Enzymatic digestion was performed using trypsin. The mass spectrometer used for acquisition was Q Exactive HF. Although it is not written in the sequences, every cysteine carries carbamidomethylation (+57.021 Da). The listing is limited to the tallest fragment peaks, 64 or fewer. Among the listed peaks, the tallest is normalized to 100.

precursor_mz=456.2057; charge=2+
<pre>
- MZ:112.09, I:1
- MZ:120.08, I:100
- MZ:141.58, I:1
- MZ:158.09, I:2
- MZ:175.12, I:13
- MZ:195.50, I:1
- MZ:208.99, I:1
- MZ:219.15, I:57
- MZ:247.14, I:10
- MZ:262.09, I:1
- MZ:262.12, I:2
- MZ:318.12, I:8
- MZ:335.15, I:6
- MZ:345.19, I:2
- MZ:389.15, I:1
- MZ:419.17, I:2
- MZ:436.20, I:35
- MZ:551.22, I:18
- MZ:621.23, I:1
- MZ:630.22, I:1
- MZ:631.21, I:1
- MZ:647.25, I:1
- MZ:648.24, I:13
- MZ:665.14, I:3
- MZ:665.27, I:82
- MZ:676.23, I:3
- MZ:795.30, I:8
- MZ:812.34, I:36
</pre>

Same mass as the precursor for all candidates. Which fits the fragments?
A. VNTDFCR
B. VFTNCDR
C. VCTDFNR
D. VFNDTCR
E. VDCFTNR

Answer: D
Looking at matched b and y ions, we get 3 for A, 4 for B, 2 for C, 7 for D and 2 for E.

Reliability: 99%
Annotated peaks: 112.09: imm(R-NH3); 120.08: imm(F); 158.09: y1-NH3; 175.12: y1; 219.15: a2; 247.14: b2; 262.09: internal TC; 262.12: internal FN; 318.12: y2-NH3; 335.15: y2; 419.17: y3-NH3; 436.20: y3; 551.22: y4; 648.24: y5-NH3; 665.27: y5; 795.30: y6-NH3; 812.34: y6